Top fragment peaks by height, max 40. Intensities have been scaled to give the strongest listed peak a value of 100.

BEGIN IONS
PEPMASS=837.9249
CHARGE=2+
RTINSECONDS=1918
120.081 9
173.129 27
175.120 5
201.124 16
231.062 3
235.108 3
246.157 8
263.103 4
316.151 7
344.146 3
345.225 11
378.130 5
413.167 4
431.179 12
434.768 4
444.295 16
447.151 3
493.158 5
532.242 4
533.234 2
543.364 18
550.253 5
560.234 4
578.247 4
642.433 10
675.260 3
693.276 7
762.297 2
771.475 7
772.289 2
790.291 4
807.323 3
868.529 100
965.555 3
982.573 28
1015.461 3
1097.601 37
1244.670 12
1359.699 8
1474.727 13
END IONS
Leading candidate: SLDDFDNPEVVVVAR (0.99)
Modified residues: none
Chemical formula: C73H115N19O26
Error: +5.5 ppm
Explained intensity: 96%
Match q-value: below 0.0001
Protein: Amino acid ABC transporter, periplasmic amino acid-binding protein (DVU_0675, Q72EA3)
Species: Nitratidesulfovibrio vulgaris
Residues whose order the peaks leave open: S1-L2
Fragment matches: 120.081 = imm. F | 173.129 = a2+ | 175.120 = y1+ | 201.124 = b2+ | 231.062 = internal DD | 235.108 = internal DF-CO | 246.157 = y2+ | 263.103 = internal DF | 316.151 = b3+ | 344.146 = internal LDD | 345.225 = y3+ | 378.130 = internal DDF | 413.167 = b4-H2O+ | 431.179 = b4+ | 434.768 = y8++ | 444.295 = y4+ | 493.158 = internal DDFD | 543.364 = y5+ | 550.253 = a5+ | 560.234 = b5-H2O+ | 578.247 = b5+ | 642.433 = y6+ | 675.260 = b6-H2O+ | 693.276 = b6+ | 771.475 = y7+ | 790.291 = b7-NH3+ | 807.323 = b7+ | 868.529 = y8+ | 965.555 = y9-NH3+ | 982.573 = y9+ | 1097.601 = y10+ | 1244.670 = y11+ | 1359.699 = y12+ | 1474.727 = y13+

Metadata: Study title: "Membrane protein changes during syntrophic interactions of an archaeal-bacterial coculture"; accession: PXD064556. Species in the dataset: Nitratidesulfovibrio vulgaris str. Hildenborough and Methanococcus maripaludis S2. Recorded for this sample: material: whole cells; medium: CCMA medium, anaerobic, 37 °C; time: stationary phase. Digestion enzyme: trypsin. Fragmentation by HCD; spectra measured on Orbitrap Exploris 480.